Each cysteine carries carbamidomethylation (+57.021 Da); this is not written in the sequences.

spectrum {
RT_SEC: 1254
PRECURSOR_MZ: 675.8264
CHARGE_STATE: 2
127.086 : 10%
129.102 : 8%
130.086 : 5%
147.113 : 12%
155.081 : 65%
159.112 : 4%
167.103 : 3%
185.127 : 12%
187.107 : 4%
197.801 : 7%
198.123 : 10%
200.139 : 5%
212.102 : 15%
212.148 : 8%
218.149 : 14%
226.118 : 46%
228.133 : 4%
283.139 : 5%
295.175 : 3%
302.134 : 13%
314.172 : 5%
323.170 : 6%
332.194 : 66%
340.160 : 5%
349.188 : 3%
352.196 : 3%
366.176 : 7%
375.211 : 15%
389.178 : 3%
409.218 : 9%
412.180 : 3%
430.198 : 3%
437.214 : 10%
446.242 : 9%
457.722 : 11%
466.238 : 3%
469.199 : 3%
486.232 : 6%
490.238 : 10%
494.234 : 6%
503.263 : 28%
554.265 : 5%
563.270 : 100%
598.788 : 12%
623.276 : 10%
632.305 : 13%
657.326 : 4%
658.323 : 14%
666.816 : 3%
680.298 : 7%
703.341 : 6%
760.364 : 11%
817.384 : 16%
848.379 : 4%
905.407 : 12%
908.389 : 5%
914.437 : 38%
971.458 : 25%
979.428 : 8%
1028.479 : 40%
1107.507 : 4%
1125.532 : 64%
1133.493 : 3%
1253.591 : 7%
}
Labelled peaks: 147.113 y1+ | 218.149 y2+ | 349.188 y3+ | 446.242 y4+ | 503.263 y5+ | 632.305 y6+ | 703.341 y7+ | 760.364 y8+ | 817.384 y9+ | 914.437 y10+ | 457.722 y10++ | 971.458 y11+ | 486.232 y11++ | 1028.479 y12+ | 1125.532 y13+ | 563.270 y13++ | 598.788 y14++ | 1253.591 y15+ | 155.081 b2+ | 226.118 b3+ | 323.170 b4+ | 437.214 b6+ | 848.379 b11+ | 905.407 b12+ | 1133.493 b14+ | 129.102 y1-H2O+ | 130.086 y1-NH3+ | 200.139 y2-H2O+ | 554.265 y13-H2O++ | 127.086 a2+ | 198.123 a3+ | 295.175 a4+ | 409.218 a6+ | 666.816 p-H2O++ | 212.102 int(PGG) | 283.139 int(GAPG) | 366.176 int(PGGPG) | 412.180 int(PGGAE) | 469.199 int(PGGAEG)
Rank 1: PGAPGGPGGAEGPMAK 99%
PTMs: none
Monoisotopic mass: 1349.6398 Da
Mass error: -1.1 ppm
Explained intensity: 74%
Bonds covered: 15 of 15
From protein: Ubiquitin-conjugating enzyme E2 S (UBE2S, Q16763)
Protein positions: 182-197
Organism: Homo sapiens
Measured neutral mass: 1349.638 Da
Order not shown by the fragments: none

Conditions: organism=Homo sapiens. Sample conditions: strain: HEK293; material: cells; extract: total proteome; method: SILAC labelling; fraction: 02. Ion dissociation was performed by HCD.